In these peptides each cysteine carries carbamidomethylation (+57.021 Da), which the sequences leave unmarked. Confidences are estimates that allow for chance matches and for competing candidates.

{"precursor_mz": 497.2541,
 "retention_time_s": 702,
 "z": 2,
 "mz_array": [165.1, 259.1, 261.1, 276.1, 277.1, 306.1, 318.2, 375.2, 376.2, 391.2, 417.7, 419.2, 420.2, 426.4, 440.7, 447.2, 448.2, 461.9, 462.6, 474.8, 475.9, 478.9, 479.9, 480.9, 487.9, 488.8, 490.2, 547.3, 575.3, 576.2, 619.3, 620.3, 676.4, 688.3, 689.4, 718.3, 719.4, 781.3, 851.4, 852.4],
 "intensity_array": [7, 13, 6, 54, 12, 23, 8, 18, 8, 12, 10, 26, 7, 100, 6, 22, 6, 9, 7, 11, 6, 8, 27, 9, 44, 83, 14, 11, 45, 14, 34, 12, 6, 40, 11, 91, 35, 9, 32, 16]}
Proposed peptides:
#1 AAYLQENGK (firm)
PTMs: none; Theoretical neutral mass: 992.4927 Da; Intensity explained: 48%; Protein match: Annexin A1 (Anxa1, P10107); Protein positions: 82-90; Organism: Mus musculus; Order not shown by the fragments: N7-K9
Fragment matches: b3 (306.1) | y3 (318.2) | a4 (391.2) | b4 (419.2) | b4 M+1 (420.2) | y7^2 (426.4) | y4 (447.2) | y4 M+1 (448.2) | y8^2 (461.9) | precursor-H2O^2 (487.9) | b5 (547.3) | y5 (575.3) | y5 M+1 (576.2) | b6 (676.4) | y6 (688.3) | y6 M+1 (689.4) | y7 (851.4) | y7 M+1 (852.4)

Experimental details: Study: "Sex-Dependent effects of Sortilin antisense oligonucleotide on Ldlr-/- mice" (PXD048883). The biological source of the sample is Mus musculus. Digestion: trypsin. MS/MS on Orbitrap Fusion Lumos, fragmentation by CID. Fragment masses are of low resolution, good to about 0.5 m/z.